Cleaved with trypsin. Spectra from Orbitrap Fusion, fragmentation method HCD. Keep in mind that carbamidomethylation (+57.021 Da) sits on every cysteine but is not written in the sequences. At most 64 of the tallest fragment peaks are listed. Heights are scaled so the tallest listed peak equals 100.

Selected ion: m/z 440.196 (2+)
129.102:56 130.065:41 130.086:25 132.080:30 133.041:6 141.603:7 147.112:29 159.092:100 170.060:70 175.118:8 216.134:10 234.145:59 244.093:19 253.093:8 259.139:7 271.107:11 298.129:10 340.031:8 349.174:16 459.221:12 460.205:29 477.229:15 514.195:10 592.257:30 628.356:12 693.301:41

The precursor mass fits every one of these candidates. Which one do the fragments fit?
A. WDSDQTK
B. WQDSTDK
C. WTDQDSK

Which one? C, WTDQDSK. Matches among the b and y ions: 2 for A, 2 for B and 6 for C.

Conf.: confident
Annotated peaks:
159.092	imm(W)
234.145	y2+
129.102	y1-H2O+
693.301	y6+
592.257	y5+
147.112	y1+
460.205	y4-NH3+
130.086	y1-NH3+
244.093	DQ internal
349.174	y3+
477.229	y4+
459.221	y4-H2O+
216.134	y2-H2O+
514.195	b4-NH3+